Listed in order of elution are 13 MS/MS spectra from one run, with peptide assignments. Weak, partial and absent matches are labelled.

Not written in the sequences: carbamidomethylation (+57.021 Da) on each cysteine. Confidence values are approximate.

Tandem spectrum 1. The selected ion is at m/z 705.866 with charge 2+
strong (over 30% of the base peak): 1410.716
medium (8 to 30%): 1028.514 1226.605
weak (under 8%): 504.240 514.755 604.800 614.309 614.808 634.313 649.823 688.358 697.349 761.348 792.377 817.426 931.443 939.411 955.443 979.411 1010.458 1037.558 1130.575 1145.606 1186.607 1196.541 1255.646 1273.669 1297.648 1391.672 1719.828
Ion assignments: b8-NH3 = 792.377, precursor-NH3++ = 697.349, y9 = 817.426, y12 = 1145.606, y13 = 1273.669, y13-H2O = 1255.646
Call: HQNLTGGTLLGGDK
Match probability: 60%
Close rivals: something else [40%]
Observed mass: 1409.717 Da

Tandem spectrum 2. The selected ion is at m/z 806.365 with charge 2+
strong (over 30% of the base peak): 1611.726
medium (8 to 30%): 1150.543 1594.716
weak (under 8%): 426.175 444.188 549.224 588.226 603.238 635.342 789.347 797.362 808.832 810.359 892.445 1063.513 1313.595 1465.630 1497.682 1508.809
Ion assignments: precursor = 1611.726, y11 = 1150.543, y14 = 1497.682, y10 = 1063.513, precursor-H2O++ = 797.362, b5 = 549.224, b4-H2O = 444.188, y8 = 892.445, y12 = 1313.595, b14 = 1465.630, b6-H2O = 588.226
Call: NPSYSGNNNDAAIFK
Match probability: 90%
From protein: Peptidase S1 domain-containing protein (PDIGIT_LOCUS662, A0A9W4U276)
Observed mass: 1610.715 Da

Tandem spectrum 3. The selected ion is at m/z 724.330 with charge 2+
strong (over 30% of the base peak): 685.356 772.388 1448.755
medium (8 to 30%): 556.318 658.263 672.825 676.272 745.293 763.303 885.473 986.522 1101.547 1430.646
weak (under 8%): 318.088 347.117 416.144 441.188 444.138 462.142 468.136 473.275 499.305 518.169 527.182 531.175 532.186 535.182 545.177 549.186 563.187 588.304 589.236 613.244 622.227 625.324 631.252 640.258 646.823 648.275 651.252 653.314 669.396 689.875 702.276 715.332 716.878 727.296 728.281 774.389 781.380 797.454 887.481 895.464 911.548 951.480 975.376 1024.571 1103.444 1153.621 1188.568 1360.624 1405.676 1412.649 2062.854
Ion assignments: y8 = 772.388, y7 = 685.356, y9 = 885.473, b7 = 676.272, b8 = 763.303, y10 = 986.522, b8-H2O = 745.293, b7-H2O = 658.263, y11 = 1101.547, a7 = 648.275, y5 = 473.275, b6 = 563.187, b5 = 462.142, b6-H2O = 545.177, y14 = 1360.624, precursor-H2O++ = 715.332, b10 = 975.376, b4 = 347.117, y12 = 1188.568, b5-H2O = 444.138, b12 = 1103.444, y6 = 588.304, int(DSD) = 318.088
Call: SGDSDTLSPDGALGR
Match probability: 99%
From protein: Protein Zds1 C-terminal domain-containing protein (PDIGIT_LOCUS4833, A0A9W4U9G0)
Observed mass: 1446.645 Da

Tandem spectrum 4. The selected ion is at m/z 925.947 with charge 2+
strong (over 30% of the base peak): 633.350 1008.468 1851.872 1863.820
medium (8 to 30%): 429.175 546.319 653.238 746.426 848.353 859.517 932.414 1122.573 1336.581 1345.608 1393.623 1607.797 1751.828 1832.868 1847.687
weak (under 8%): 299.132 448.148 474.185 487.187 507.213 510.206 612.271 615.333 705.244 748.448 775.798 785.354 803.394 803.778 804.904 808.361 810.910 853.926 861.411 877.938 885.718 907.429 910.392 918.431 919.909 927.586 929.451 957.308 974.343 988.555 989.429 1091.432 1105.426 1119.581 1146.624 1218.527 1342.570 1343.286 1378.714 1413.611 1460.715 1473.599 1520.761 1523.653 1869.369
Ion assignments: y6 = 633.350, y7 = 746.426, y8 = 859.517, y5 = 546.319, y6-H2O = 615.333, y9 = 988.555, b10 = 1105.426, b6 = 705.244, b4 = 474.185, b9-H2O = 974.343, y11 = 1146.624, b11 = 1218.527, y16++ = 861.411
Call: EQSEACGTEIISQTVAK
Match probability: 90%
From protein: Thioredoxin reductase (PDIGIT_LOCUS5199, A0A9W4XKS2)
Observed mass: 1849.879 Da

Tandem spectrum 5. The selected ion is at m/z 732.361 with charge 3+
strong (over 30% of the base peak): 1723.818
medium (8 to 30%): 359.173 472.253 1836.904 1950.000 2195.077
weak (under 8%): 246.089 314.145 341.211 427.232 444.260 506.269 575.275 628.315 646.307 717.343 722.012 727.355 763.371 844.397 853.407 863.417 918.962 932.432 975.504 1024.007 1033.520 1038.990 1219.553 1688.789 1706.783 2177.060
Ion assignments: y16 = 1723.818, y17 = 1836.904, precursor = 2195.077, y18 = 1950.000, b3 = 359.173, b4 = 472.253, y8 = 932.432, y17++ = 918.962, y16-NH3 = 1706.783, int(PTGHL) = 506.269, y5 = 646.307, b2 = 246.089, y6 = 717.343, y16-H2O++ = 853.407, a4 = 444.260, y19-NH3++ = 1024.007, y14++ = 763.371, y5-H2O = 628.315, y18++ = 975.504
Call: MNLLPTGHLGTQSQAQDVER
Match probability: 90%
From protein: Peptide transporter PTR2-A (PDIGIT_LOCUS1257, A0A9W4U4Y9)
Observed mass: 2194.061 Da

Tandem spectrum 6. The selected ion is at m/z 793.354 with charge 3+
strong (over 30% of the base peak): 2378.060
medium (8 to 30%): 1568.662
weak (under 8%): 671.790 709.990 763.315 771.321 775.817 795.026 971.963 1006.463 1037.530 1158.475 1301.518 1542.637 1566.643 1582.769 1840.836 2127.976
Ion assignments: y18 = 2127.976, y15 = 1840.836, y8 = 1037.530
Call: SYDATSHFETTTDDIKDIYR
Match probability: 60%
Close rivals: something else [40%]
Observed mass: 2377.040 Da

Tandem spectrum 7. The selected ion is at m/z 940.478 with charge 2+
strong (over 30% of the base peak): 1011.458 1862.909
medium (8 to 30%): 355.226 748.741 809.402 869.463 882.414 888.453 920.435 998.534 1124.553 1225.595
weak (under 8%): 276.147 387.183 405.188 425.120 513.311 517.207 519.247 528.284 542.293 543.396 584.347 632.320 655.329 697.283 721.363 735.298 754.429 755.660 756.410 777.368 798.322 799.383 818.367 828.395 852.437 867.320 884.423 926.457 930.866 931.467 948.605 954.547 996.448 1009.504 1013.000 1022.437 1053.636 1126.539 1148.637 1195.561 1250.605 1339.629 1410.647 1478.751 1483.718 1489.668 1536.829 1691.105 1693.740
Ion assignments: y8 = 1011.458, y7 = 882.414, b9 = 998.534, y9 = 1124.553, y10 = 1225.595, b8 = 869.463, b3 = 355.226, y5 = 632.320, y14-H2O++ = 818.367, y6-H2O = 777.368, y3-H2O = 387.183, y3 = 405.188, precursor-H2O++ = 931.467, b6 = 655.329, y12 = 1410.647, b8-NH3 = 852.437, y11 = 1339.629
Call: ILQDANTIESYNIEEK
Match probability: 90%
From protein: UV excision repair protein RAD23 (PDIGIT_LOCUS3976, A0A9W4U8V3)
Observed mass: 1878.941 Da

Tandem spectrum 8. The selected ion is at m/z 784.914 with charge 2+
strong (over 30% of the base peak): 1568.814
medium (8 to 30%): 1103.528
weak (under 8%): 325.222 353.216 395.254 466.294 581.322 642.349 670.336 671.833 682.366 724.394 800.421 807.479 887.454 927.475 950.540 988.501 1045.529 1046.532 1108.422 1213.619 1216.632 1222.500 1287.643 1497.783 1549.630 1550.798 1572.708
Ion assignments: precursor = 1568.814, y11 = 1103.528, b6 = 581.322, b5 = 466.294, y9 = 887.454, y8 = 800.421, y6 = 642.349, b4 = 353.216, b10 = 927.475, y10 = 988.501, y13 = 1287.643, y15 = 1497.783, b7 = 682.366, a4 = 325.222
Call: APLAIDTSGTPVDGVR
Match probability: 99%
From protein: Transcription factor BYE1 (PDIGIT_LOCUS4873, A0A9W4U9B2)
Observed mass: 1567.813 Da

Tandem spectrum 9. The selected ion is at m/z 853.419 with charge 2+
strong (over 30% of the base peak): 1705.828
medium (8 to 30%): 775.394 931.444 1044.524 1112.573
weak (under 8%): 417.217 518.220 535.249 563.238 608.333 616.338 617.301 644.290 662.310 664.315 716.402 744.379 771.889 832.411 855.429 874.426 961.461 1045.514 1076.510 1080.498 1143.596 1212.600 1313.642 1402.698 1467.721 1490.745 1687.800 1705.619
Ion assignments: precursor = 1705.828, y9 = 931.444, y10 = 1044.524, b7 = 775.394, y11 = 1143.596, b6 = 662.310, b5 = 563.238, y8 = 874.426, b8 = 832.411, a5 = 535.249, y6 = 616.338, y15++ = 771.889, y14-H2O = 1467.721, b9 = 961.461
Call: YGQDVVIGEEAAEAVR
Match probability: 90%
From protein: Phenylalanine ammonia-lyase (PDIGIT_LOCUS10626, A0A9W4ULH6)
Observed mass: 1704.823 Da

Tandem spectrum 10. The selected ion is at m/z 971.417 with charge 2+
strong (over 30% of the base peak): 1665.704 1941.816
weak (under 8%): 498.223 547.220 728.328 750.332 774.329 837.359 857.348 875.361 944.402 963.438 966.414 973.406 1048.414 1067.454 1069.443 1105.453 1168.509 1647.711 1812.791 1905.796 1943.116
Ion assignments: precursor = 1941.816, y15 = 1665.704, y9 = 1067.454, b7 = 774.329, y8 = 966.414, y7 = 837.359, b8-H2O = 857.348, y6 = 750.332, y10 = 1168.509, b10 = 1105.453, b8 = 875.361, y15-H2O = 1647.711, y16 = 1812.791
Call: EFPDGDLTTESCLAACR
Match probability: 90%
From protein: WSC domain-containing protein (PDIGIT_LOCUS10898, A0A9W4UP33)
Observed mass: 1940.819 Da

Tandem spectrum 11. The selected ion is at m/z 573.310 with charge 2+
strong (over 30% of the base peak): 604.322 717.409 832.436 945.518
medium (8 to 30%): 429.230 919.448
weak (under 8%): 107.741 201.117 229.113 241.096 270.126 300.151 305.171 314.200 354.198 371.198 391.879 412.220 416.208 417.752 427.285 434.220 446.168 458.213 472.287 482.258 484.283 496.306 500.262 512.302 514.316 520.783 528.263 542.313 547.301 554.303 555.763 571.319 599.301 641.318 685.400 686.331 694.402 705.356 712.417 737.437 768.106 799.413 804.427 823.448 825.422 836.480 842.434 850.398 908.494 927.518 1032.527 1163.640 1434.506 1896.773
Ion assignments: y8 = 832.436, y9 = 945.518, y6 = 604.322, y7 = 717.409, b4 = 429.230, y5 = 547.301, y4 = 434.220, b5 = 542.313, y4-H2O = 416.208, b7 = 712.417, y9-H2O = 927.518, b3 = 314.200, b7-H2O = 694.402, a5 = 514.316, int(GLE) = 300.151, b8-H2O = 823.448
Call: SLLDIGLEASK
Match probability: 90%
From protein: Rho-GAP domain-containing protein (PDIGIT_LOCUS14050, A0A9W4XU89)
Observed mass: 1144.605 Da

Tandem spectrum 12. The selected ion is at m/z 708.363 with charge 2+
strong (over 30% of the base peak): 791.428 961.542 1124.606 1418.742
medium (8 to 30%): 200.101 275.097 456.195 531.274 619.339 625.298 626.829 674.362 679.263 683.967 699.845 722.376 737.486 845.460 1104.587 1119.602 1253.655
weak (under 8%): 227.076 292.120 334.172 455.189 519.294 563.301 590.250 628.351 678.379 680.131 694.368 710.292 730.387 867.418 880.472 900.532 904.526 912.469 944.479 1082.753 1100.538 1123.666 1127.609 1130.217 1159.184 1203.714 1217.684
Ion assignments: y10 = 1124.606, y7 = 791.428, y9 = 961.542, precursor-NH3++ = 699.845, b5 = 625.298, y11++ = 626.829, int(YGI) = 334.172, b3 = 455.189, y8 = 904.526
Call: YQYGILFAVADR
Match probability: 90%
From protein: Mitochondrial aspartate-glutamate transporter AGC1 (PDIGIT_LOCUS9158, A0A9W4UGH8)
Observed mass: 1414.711 Da

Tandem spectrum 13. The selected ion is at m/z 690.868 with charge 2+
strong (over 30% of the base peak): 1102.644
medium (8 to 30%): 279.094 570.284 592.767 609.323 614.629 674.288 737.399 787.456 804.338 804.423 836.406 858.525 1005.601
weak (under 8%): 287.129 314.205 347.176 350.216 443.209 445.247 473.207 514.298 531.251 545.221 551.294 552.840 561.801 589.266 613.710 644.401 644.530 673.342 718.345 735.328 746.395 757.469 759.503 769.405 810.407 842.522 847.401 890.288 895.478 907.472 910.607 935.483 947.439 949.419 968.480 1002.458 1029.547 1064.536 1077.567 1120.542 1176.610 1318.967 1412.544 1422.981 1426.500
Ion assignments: y10 = 1102.644, b7 = 836.406, y8 = 858.525, y9 = 1005.601, b2 = 279.094, int(TLV) = 314.205, y6 = 644.401, y7 = 757.469, b8 = 935.483
Call: YDPFTLVVALDK
Match probability: 99%
From protein: alpha-glucosidase (PDIGIT_LOCUS3088, A0A9W4U7Z8)
Observed mass: 1379.721 Da

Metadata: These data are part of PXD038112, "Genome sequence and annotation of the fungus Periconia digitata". This one is from Periconia digitata. Conditions of this sample: strain: Y3 (CNCM I-4278); material: mycelium. Protein digestion was performed with trypsin. What were the spectra measured on? timsTOF Pro.